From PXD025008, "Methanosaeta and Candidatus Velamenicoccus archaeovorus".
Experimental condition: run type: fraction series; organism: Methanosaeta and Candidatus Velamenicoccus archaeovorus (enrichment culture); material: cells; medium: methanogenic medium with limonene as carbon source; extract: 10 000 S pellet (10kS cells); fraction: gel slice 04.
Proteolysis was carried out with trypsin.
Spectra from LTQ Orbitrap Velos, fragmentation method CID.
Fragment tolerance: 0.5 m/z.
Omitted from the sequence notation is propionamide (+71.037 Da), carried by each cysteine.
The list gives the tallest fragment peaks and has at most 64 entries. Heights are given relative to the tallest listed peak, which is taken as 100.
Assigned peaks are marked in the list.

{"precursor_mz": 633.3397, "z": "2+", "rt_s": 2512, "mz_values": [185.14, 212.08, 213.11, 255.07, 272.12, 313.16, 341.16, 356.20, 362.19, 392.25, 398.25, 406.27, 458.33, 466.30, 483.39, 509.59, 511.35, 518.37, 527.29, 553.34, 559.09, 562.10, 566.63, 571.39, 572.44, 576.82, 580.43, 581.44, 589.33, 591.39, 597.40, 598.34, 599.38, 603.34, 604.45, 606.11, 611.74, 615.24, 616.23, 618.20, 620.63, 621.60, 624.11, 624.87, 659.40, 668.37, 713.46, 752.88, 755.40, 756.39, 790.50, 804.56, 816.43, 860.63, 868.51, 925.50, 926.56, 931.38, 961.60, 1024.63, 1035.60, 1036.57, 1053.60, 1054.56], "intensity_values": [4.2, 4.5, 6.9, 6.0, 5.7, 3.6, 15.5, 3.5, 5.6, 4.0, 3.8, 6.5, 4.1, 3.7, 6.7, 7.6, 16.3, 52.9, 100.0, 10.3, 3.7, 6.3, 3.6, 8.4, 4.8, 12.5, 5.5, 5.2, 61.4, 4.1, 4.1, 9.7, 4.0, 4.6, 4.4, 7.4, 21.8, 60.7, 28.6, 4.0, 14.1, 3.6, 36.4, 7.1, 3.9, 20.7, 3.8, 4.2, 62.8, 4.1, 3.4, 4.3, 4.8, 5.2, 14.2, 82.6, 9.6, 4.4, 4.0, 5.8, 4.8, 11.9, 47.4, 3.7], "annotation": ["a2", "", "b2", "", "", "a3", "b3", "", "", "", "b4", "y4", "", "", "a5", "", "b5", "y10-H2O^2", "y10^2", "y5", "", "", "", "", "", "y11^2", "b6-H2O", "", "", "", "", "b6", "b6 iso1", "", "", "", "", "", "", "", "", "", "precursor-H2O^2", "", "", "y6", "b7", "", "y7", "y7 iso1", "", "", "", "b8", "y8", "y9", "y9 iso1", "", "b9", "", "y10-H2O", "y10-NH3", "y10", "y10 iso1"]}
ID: IVQGLSDFTASK 99%
Modifications: none
Monoisotopic mass: 1264.6663 Da
Explained intensity: 63%
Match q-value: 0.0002
Measured neutral mass: 1264.665 Da
Stretches of unproven order: A10-K12